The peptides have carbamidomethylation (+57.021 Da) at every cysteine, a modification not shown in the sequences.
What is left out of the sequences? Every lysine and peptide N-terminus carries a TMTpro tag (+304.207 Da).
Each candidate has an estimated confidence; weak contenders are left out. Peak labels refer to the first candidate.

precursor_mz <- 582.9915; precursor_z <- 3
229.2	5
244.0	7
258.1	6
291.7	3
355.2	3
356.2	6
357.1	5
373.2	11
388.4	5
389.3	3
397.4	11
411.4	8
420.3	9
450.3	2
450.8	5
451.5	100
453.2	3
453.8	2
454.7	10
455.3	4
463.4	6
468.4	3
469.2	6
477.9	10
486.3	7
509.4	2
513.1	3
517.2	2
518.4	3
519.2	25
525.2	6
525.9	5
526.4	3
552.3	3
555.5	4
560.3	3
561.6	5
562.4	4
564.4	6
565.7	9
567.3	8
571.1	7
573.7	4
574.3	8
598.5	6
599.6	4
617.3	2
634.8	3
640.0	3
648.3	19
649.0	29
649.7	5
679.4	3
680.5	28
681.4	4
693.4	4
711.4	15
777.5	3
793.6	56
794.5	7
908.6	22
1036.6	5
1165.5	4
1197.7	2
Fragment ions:
m/z 451.5: y1 +K
m/z 711.4: y3 +EM
m/z 420.3: y4^2 +Q
m/z 477.9: y5^2 +D
m/z 648.3: y8^2 +DIL
m/z 567.3: b2 +FD
m/z 680.5: b3 +I
m/z 793.6: b4 +L
m/z 397.4: b4^2
m/z 908.6: b5 +D
m/z 454.7: b5^2
m/z 1036.6: b6 +Q
m/z 519.2: b6^2
m/z 564.4: y2-18
m/z 411.4: y4-18^2
m/z 574.3: b7-18^2
m/z 681.4: b3+i
m/z 794.5: b4+i
Sequence: FDILDQEMK (0.99)
Calculated monoisotopic mass: 1745.9519 Da
Mass error: +0.4 ppm
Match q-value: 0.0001
Protein: Spectrin beta chain, erythrocytic (Sptb, P15508)
Residues: 882-890
Protein's organism: Mus musculus
Observed mass: 1745.953 Da
Residues the ladder does not order: E7-M8

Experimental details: The biological source of the sample is Mus musculus. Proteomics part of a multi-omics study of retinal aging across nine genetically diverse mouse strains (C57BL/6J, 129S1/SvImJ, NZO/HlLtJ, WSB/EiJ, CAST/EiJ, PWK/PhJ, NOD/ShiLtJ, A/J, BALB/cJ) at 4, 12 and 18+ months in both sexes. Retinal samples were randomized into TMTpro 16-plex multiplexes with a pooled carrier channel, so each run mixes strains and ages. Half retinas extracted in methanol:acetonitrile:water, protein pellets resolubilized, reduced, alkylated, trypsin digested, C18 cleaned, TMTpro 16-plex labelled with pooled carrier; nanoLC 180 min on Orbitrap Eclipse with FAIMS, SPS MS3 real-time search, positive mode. The sample: material: retina; mixed conditions: nine mouse strains at 4, 12 and 18 months, both sexes, plus pooled carrier channel. Protease used: trypsin. Fragmentation: CID; instrument: Orbitrap Eclipse. The fragment scans are low resolution (about ±0.5 m/z).